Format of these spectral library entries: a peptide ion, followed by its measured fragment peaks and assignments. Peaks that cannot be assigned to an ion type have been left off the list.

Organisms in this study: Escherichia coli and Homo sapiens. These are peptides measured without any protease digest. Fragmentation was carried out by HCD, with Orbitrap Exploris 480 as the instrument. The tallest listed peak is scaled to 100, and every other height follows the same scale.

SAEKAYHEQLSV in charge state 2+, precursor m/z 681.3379
110.0717 Th, 4 "imm(H)"
118.0864 Th, 6 "y1"
131.0816 Th, 26 "a2"
159.0764 Th, 36 "b2"
173.1290 Th, 4 "internal-LS-CO"
187.1085 Th, 3 "y2-H2O"
201.1231 Th, 10 "internal-LS"
205.1184 Th, 31 "y2"
214.1546 Th, 4 "internal-QL-CO"
240.0988 Th, 4 "internal-EQ-H2O"
240.1348 Th, 15 "internal-EK-H2O"
242.1492 Th, 4 "internal-QL"
258.1092 Th, 7 "internal-EQ"
258.1452 Th, 4 "internal-EK"
267.1097 Th, 3 "internal-HE"
288.1191 Th, 11 "b3"
301.1293 Th, 3 "internal-YH"
318.2034 Th, 4 "y3"
329.1838 Th, 5 "internal-AEK"
372.1694 Th, 3 "internal-AYH"
394.1912 Th, 10 "b7++"
395.1659 Th, 5 "internal-HEQ"
416.2141 Th, 4 "b4"
428.2541 Th, 4 "y4-H2O"
458.2233 Th, 3 "internal-EQLS"
458.7119 Th, 26 "b8++"
469.2416 Th, 8 "b5-H2O"
487.2494 Th, 11 "b5"
508.2543 Th, 3 "internal-HEQL"
513.7354 Th, 7 "b9-H2O++"
514.2290 Th, 8 "b9-NH3++"
522.7410 Th, 100 "b9++"
537.7834 Th, 2 "y9++"
570.2769 Th, 6 "b10-H2O++"
570.7755 Th, 6 "b10-NH3++"
579.2833 Th, 30 "b10++"
613.7941 Th, 13 "b11-H2O++"
622.3220 Th, 3 "a6"
622.7994 Th, 15 "b11++"
650.3160 Th, 12 "b6"
672.3365 Th, 7 "precursor-H2O++"
672.8282 Th, 9 "precursor-NH3++"
712.3604 Th, 12 "y6"
787.3729 Th, 23 "b7"
858.4044 Th, 2 "y7-NH3"
875.4241 Th, 7 "y7"
888.4256 Th, 3 "a8"
898.4089 Th, 4 "b8-H2O"
916.4155 Th, 34 "b8"
928.4570 Th, 3 "y8-H2O"
946.4621 Th, 11 "y8"
1044.4749 Th, 20 "b9"
1074.5603 Th, 10 "y9"
1129.5645 Th, 3 "a10"
1140.5430 Th, 3 "b10-NH3"
1157.5590 Th, 11 "b10"
1203.5972 Th, 4 "y10"
How sure: very high

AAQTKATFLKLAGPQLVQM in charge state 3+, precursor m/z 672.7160
115.0867 Th, 20 "a2"
120.0810 Th, 100 "imm(F)"
143.0817 Th, 14 "b2"
150.0585 Th, 48 "y1"
226.1191 Th, 28 "internal-AGP"
260.1066 Th, 99 "y2-H2O"
261.0892 Th, 63 "y2-NH3"
271.1407 Th, 14 "b3"
278.1172 Th, 44 "y2"
283.1408 Th, 15 "internal-GPQ"
339.2055 Th, 9 "internal-PQL"
354.1759 Th, 13 "b4-H2O"
372.1880 Th, 16 "b4"
396.2245 Th, 9 "internal-GPQL"
500.2831 Th, 8 "b5"
566.3317 Th, 9 "internal-PQLVQ"
571.3224 Th, 19 "b6"
614.3572 Th, 10 "b12-NH3++"
651.3827 Th, 17 "b13++"
654.3526 Th, 12 "b7-H2O"
754.9291 Th, 10 "b15-H2O++"
755.4316 Th, 18 "b15-NH3++"
763.9405 Th, 52 "b15++"
801.4241 Th, 11 "b8-H2O"
811.9708 Th, 11 "b16-NH3++"
819.4416 Th, 19 "b8"
820.4788 Th, 34 "b16++"
914.5106 Th, 10 "b9-H2O"
932.5206 Th, 35 "b9"
1060.6162 Th, 8 "b10"
1173.7015 Th, 9 "b11"
1244.7446 Th, 9 "b12"
How sure: very high